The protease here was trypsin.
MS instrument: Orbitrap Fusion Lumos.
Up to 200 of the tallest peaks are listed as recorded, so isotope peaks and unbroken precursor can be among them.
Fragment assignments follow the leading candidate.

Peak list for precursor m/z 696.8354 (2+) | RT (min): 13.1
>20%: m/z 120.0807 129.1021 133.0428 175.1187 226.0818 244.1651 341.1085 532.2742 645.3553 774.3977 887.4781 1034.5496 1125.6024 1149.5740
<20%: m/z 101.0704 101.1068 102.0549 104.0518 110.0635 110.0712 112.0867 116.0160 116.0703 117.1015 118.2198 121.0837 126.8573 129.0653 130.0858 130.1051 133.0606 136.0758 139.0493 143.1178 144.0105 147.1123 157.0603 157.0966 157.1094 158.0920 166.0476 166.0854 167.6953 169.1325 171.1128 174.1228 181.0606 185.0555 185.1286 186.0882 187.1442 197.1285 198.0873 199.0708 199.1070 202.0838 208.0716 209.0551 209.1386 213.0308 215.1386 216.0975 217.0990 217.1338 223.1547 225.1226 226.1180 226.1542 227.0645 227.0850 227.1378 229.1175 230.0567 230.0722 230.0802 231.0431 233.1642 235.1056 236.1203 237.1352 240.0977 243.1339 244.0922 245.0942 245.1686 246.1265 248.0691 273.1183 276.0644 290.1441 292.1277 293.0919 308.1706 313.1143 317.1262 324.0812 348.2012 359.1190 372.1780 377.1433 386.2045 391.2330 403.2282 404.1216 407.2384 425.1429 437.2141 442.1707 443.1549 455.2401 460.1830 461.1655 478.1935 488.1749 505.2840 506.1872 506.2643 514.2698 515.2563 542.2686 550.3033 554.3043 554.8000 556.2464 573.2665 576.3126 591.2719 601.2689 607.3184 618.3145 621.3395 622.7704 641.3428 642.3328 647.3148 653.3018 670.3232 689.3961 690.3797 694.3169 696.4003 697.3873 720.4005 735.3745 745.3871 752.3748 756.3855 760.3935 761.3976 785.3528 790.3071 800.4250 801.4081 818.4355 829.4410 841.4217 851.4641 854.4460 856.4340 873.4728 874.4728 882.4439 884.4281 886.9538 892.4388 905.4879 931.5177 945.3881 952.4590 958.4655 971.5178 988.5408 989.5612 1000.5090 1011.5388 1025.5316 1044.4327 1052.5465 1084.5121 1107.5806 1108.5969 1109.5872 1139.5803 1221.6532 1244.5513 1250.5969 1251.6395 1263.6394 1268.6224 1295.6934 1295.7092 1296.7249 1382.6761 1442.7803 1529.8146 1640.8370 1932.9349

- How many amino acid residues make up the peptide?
  Number of residues: 11.

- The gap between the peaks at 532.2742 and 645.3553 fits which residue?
  They sit 113.0811 apart, and that matches leucine or isoleucine (L/I) (residue mass 113.0841).

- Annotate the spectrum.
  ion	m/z
a1	102.0549
R-NH3 immonium	112.0867
F immonium	120.0807
F immonium isotope	121.0837
y1-H2O	157.1094
y1-NH3	158.0920
y1	175.1187
int. IE-CO	215.1386
a2	216.0975
a2 isotope	217.0990
int. IE-H2O	225.1226
b2-H2O	226.0818
b2-NH3	227.0645
int. LD	229.1175
int. IE	243.1339
b2	244.0922
b2 isotope	245.0942
y2-NH3	273.1183
y2	290.1441
b3-H2O	341.1085
b3	359.1190
int. EIE	372.1780
int. NDF	377.1433
y3-NH3	386.2045
y3	403.2282
a4	478.1935
b4-H2O	488.1749
b4	506.1872
y4	532.2742
y5	645.3553
y6-H2O	756.3855
y6	774.3977
y7	887.4781
y8	1034.5496
y9	1149.5740

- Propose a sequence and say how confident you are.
  ENDFIEIELDR
How sure: 99%

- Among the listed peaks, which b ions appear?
  b2, b3 and b4.

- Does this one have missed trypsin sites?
  No site was missed.